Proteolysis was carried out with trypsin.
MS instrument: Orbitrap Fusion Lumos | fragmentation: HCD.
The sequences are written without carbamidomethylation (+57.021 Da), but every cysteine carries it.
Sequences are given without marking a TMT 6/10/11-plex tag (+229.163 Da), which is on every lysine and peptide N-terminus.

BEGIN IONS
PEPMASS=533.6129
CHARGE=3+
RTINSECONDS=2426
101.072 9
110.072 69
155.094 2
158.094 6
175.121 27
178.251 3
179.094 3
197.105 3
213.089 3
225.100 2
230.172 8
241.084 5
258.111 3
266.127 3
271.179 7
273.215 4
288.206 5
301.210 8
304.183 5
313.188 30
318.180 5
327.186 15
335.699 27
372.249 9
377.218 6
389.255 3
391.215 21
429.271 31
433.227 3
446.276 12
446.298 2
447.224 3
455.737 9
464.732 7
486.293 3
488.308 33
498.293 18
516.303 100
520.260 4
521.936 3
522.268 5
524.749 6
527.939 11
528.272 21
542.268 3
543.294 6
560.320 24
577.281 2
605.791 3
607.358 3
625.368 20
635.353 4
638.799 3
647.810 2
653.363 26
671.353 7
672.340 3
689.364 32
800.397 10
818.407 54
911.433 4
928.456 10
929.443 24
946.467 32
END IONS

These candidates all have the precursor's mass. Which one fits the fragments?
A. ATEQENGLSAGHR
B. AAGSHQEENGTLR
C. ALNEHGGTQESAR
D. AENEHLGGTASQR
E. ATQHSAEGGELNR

B

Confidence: firm, 99%
Fragment assignments: 175.121 = y1 | 288.206 = y2 | 389.255 = y3 | 446.276 = y4 | 560.320 = y5 | 689.364 = y6 | 818.407 = y7 | 946.467 = y8 | 542.268 = y9++ | 301.210 = b1 | 372.249 = b2 | 429.271 = b3 | 516.303 = b4 | 653.363 = b5 | 327.186 = b5++ | 391.215 = b6++ | 455.737 = b7++ | 520.260 = b8++ | 577.281 = b9++ | 605.791 = b10++ | 158.094 = y1-NH3 | 271.179 = y2-NH3 | 543.294 = y5-NH3 | 671.353 = y6-H2O | 672.340 = y6-NH3 | 800.397 = y7-H2O | 928.456 = y8-H2O | 929.443 = y8-NH3 | 464.732 = y8-H2O++ | 498.293 = b4-H2O | 635.353 = b5-H2O | 318.180 = b5-H2O++ | 447.224 = b7-NH3++ | 647.810 = b11-NH3++ | 273.215 = a1 | 488.308 = a4 | 625.368 = a5 | 527.939 = prec-NH3+++ | 197.105 = int SH-CO | 225.100 = int SH | 258.111 = int QE | 266.127 = int HQ | 101.072 = Q immonium | 110.072 = H immonium | 230.172 = cleaved tag | 528.272 = prec-NH3+++ isotope